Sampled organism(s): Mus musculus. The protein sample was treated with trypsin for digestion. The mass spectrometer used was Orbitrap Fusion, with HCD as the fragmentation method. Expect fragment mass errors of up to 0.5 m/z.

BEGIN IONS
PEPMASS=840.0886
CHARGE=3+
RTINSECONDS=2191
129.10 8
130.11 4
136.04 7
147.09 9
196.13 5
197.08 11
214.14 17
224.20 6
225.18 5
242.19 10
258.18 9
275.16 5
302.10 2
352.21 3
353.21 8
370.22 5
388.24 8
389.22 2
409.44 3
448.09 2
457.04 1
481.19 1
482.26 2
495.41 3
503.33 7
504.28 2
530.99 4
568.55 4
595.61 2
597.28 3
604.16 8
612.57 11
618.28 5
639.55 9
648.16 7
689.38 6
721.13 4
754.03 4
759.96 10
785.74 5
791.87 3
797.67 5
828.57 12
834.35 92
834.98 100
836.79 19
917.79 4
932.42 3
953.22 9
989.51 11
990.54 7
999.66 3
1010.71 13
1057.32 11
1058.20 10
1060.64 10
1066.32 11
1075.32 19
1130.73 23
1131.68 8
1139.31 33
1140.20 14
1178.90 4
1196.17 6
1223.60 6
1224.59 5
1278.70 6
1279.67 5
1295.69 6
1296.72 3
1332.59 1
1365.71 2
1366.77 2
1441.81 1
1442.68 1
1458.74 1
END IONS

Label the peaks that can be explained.
y1 +K: 147.09
y2 +Q: 275.16
y3 +I: 388.24
y4 +D: 503.33
y5 +D: 618.28
y6 +A: 689.38
y7++ +K: 409.44
y8 +D: 932.42
y9 +G: 989.51
y9++: 495.41
y10 +A: 1060.64
y11 +Y: 1223.60
y11++: 612.57
y13 +AA: 1365.71
y17++: 917.79
y18++ +A: 953.22
y19++ +D: 1010.71
y20++ +E: 1075.32
y21++ +Q: 1139.31
y21+++: 759.96
b2 +QL: 242.19
b3 +Q: 370.22
b12: 1295.69
b13 +Y: 1458.74
y1-H2O: 129.10
y2-NH3: 258.18
b2-H2O: 224.20
b3-H2O: 352.21
b3-NH3: 353.21
b4-NH3: 482.26
b5-NH3: 597.28
b12-NH3: 1278.70
b19-H2O++: 999.66
b20-H2O++: 1057.32
a2: 214.14
b12-H2O++ or y12-NH3++: 639.55
b20++ or y20-H2O++: 1066.32
prec-H2O+++: 834.35
imm. Y: 136.04
y3 isotope: 389.22
y4 isotope: 504.28
y9 isotope: 990.54
b12-NH3 isotope: 1279.67
b12 isotope: 1296.72
y13 isotope: 1366.77

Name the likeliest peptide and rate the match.
QLQEDAARLQAAYAGDKADDIQK (confidence 99%)